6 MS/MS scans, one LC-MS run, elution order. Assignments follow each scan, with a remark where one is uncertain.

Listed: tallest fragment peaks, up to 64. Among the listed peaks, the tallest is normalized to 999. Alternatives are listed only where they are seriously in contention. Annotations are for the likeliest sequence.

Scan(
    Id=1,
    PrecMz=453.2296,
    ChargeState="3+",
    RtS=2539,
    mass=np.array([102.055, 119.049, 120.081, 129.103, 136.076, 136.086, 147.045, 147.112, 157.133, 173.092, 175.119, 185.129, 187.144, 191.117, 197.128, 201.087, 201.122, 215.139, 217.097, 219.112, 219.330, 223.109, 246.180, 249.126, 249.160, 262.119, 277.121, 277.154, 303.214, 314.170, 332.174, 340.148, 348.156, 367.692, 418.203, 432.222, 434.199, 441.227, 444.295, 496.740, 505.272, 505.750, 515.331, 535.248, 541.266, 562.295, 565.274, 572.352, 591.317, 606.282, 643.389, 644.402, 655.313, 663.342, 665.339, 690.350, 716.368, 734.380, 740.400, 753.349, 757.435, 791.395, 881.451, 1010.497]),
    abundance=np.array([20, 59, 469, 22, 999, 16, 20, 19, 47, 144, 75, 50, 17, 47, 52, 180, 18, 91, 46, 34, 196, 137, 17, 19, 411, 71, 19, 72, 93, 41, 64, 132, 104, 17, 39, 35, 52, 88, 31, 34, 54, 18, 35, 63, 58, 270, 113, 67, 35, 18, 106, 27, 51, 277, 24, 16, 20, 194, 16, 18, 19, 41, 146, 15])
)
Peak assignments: y1 +K at 147.112; y2 +R at 303.214; y4 +SD at 505.272; y5 +G at 562.295; y6 +T at 663.342; y6^2+ at 332.174; y7 +A at 734.380; y7^2+ at 367.692; y8 +F at 881.451; y8^2+ at 441.227; y9 +E at 1010.497; y9^2+ at 505.750; y10^2+ +A at 541.266; b2 +YL at 277.154; b11^2+ at 606.282; y1-18 at 129.103; y7-18 at 716.368; y8-18^2+ at 432.222; y9-18^2+ at 496.740; a2 at 249.160; internal LA-28 at 157.133; internal AT at 173.092; internal LA at 185.129; internal FA-28 at 191.117; internal AE at 201.087; internal FA at 219.112; internal LAE at 314.170; internal AEF at 348.156; Imm-E at 102.055; Imm-F at 120.081; Imm-Y at 136.076
Best hit: YLAEFATGSDRK
How sure: 99%
Modified residues: none | Calculated monoisotopic mass: 1356.6674 Da | Matched intensity: 70%

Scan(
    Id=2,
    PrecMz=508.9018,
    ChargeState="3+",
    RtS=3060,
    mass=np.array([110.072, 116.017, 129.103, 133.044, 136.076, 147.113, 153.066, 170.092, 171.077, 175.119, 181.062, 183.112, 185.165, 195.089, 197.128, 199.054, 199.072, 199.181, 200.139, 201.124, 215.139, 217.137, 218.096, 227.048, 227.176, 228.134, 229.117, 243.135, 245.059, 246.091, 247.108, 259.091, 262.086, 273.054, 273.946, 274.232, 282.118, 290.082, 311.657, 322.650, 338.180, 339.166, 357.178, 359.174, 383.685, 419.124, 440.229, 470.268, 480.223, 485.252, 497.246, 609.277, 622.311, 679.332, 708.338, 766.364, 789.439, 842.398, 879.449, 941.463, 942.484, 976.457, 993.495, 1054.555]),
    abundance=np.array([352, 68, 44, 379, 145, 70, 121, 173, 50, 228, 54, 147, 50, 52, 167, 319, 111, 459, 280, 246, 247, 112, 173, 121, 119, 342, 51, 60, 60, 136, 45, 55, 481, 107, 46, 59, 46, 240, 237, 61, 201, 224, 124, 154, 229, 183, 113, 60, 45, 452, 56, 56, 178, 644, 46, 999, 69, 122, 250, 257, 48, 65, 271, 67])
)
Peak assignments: y1 +R at 175.119; y2 +Y at 338.180; y3 +F at 485.252; y4 +H at 622.311; y4^2+ at 311.657; y5 +G at 679.332; y6 +S at 766.364; y6^2+ at 383.685; y7 +L at 879.449; y7^2+ at 440.229; y8 +N at 993.495; y8^2+ at 497.246; b2 +C(+57.02)E at 290.082; b3 +E at 419.124; y8-17 at 976.457; a1 at 133.044; a2 at 262.086; internal LS-18 at 183.112; internal GH at 195.089; internal LN-28 at 200.139; internal LS at 201.124; internal EL-28 at 215.139; internal LN at 228.134; internal EL at 243.135; internal EE at 259.091; internal SGH at 282.118; internal ELN-18 at 339.166; internal ELN at 357.178; Imm-H at 110.072; Imm-Y at 136.076
Best hit: C(+57.02)EELNLSGHFYR
How sure: 99%
Modified residues: carbamidomethylation on C1 | Calculated monoisotopic mass: 1523.6827 Da | Matched intensity: 67%

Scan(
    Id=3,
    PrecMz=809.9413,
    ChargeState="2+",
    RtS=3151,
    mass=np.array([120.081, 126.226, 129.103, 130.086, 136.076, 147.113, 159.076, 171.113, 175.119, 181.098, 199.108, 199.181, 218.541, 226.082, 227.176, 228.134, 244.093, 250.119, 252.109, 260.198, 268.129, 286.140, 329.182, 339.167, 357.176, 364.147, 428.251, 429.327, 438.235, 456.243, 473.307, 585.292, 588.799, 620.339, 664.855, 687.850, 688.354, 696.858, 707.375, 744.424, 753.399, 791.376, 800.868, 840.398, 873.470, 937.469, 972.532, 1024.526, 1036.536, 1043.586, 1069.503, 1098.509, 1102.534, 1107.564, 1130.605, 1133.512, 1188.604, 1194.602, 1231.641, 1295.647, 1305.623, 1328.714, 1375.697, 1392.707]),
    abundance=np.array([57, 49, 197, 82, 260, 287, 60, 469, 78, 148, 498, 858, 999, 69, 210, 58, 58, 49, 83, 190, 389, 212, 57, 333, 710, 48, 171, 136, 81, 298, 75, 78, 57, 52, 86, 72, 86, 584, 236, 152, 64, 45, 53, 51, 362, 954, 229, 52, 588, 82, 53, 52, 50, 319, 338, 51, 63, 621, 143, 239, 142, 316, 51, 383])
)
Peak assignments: y1 +K at 147.113; y2 +I at 260.198; y4 +NV at 473.307; y5 +M(+15.99) at 620.339; y6 +S at 707.375; y8 +ET at 937.469; y9 +V at 1036.536; y10 +A at 1107.564; y11 +S at 1194.602; y12 +T at 1295.647; y13 +P at 1392.707; y13^2+ at 696.858; y14^2+ +I at 753.399; b2 +II at 227.176; y1-18 at 129.103; y1-17 at 130.086; y7-64 at 744.424; y8-64 at 873.470; y9-64 at 972.532; y11-64 at 1130.605; y11-18^2+ at 588.799; y13-64 at 1328.714; y13-17 at 1375.697; y13-64^2+ at 664.855; y13-18^2+ at 687.850; y13-17^2+ at 688.354; a2 at 199.181; internal SA at 159.076; internal AV at 171.113; internal PT-18 at 181.098; internal PT at 199.108; internal PTS-18 at 268.129; internal PTS at 286.140; internal PTSA at 357.176; internal PTSAV at 456.243; internal PTSAVE at 585.292
Best hit: IIPTSAVETSM(+15.99)NVIK
How sure: 99%
Modified residues: oxidation on M11 | Calculated monoisotopic mass: 1617.8648 Da | Matched intensity: 76%

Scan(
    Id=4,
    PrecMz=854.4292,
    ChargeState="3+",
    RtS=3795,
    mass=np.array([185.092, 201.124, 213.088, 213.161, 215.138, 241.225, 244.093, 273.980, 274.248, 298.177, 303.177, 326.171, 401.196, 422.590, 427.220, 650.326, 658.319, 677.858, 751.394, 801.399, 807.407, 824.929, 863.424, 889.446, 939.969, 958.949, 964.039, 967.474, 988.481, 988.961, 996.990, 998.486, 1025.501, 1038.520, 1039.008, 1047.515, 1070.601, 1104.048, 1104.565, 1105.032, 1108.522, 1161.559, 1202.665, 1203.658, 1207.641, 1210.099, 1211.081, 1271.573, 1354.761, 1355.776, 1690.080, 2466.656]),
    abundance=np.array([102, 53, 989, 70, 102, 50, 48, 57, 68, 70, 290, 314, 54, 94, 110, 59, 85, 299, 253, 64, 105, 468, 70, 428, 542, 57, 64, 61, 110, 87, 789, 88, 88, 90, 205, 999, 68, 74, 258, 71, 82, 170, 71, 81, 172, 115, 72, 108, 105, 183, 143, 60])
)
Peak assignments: y2 +QR at 303.177; y5 +PEE at 658.319; y12^2+ at 677.858; y13^2+ +F at 751.394; y14^2+ +F at 824.929; y15^2+ +E at 889.446; y16^2+ +T at 939.969; y17^2+ +N at 996.990; y18^2+ +T at 1047.515; y19^2+ +I at 1104.048; y20^2+ +D at 1161.559; y21^2+ +P at 1210.099; y9-18 at 1025.501; y17-17^2+ at 988.481; y18-18^2+ at 1038.520; y18-17^2+ at 1039.008; internal PD-28 at 185.092; internal LS at 201.124; internal PD at 213.088; internal IT at 215.138; internal PDI at 326.171; internal PDIT at 427.220
Best hit: AAPDITNTEFFPTLSAARPEEQR
How sure: 99%
Modified residues: none | Calculated monoisotopic mass: 2560.2558 Da | Matched intensity: 72%

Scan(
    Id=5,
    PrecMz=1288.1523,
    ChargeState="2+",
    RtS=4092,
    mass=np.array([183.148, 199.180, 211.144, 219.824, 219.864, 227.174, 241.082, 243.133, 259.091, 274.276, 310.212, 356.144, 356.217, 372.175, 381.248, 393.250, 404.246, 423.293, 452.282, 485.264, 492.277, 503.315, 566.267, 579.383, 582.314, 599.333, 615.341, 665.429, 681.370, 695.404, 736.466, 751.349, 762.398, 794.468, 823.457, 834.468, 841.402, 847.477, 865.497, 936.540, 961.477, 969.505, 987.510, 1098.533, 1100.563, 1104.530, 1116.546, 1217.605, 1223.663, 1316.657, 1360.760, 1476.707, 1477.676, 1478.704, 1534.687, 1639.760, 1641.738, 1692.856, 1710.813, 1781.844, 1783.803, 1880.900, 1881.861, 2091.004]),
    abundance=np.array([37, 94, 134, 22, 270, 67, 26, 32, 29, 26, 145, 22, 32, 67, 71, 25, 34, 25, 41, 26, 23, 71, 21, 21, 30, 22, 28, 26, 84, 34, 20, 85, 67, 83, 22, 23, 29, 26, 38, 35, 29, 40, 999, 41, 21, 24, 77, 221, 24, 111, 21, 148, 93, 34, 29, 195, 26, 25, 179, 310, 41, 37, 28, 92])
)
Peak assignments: y4 at 404.246; y5 +V at 503.315; y8 +GSD at 762.398; y11 +PGA at 987.510; y12 +E at 1116.546; y13 +T at 1217.605; y14 +V at 1316.657; y15 +C(+57.02) at 1476.707; y16 +Y at 1639.760; y17 +A at 1710.813; y18 +A at 1781.844; y19 +V at 1880.900; y21 +PL at 2091.004; b2 +LL at 227.174; b3 +E at 356.217; b4 +E at 485.264; b5 +P at 582.314; b6 +L at 695.404; b7 +V at 794.468; b8 +A at 865.497; b9 +A at 936.540; y11-18 at 969.505; y12-18 at 1098.533; b8-18 at 847.477; a2 at 199.180; internal PL-28 at 183.148; internal PL at 211.144; internal EE-18 at 241.082; internal LE at 243.133; internal EE at 259.091; internal PLV at 310.212; internal EEP at 356.144; internal LEE at 372.175; internal PLVA at 381.248; internal PLVAA at 452.282
Best hit: LLEEPLVAAYC(+57.02)VTEPGAGSDVSGIK
How sure: 99%
Modified residues: carbamidomethylation on C11 | Calculated monoisotopic mass: 2574.2887 Da | Matched intensity: 76%

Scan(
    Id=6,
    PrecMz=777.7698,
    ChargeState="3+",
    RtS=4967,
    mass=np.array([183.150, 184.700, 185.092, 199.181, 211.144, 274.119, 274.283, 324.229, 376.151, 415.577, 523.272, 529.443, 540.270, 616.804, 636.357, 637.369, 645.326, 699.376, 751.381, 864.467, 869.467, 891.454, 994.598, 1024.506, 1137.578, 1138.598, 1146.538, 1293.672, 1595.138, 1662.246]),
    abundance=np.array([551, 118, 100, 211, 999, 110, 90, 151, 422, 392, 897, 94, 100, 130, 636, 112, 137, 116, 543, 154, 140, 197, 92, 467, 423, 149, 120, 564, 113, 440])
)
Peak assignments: y5 at 523.272; y6 +L at 636.357; y7 +D at 751.381; y8 +I at 864.467; y9 +C(+57.02) at 1024.506; y10 +L at 1137.578; y12 +GV at 1293.672; y16^2+ at 891.454; b3 +LIP at 324.229; a2 at 199.181; internal IP-28 at 183.150; internal IP at 211.144; internal LC(+57.02) at 274.119; internal PDY at 376.151; internal PDYIGV at 645.326
Best hit: LIPLLPDYIGVLC(+57.02)IDLPGHGR
How sure: 45%
Competing matches: LIPLLPDYLGVLC(+57.02)IDLPGHGR, probability 45%
I/L variants: identical fragment masses.

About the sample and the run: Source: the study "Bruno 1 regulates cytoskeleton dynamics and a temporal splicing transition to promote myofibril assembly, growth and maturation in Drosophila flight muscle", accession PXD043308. Sample organism: Drosophila melanogaster. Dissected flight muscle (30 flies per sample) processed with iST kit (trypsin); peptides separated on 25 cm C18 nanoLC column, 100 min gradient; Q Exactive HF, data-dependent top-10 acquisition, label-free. Experimental condition: material: flight muscle. Protease used: trypsin. Spectra from Q Exactive HF, fragmentation method HCD.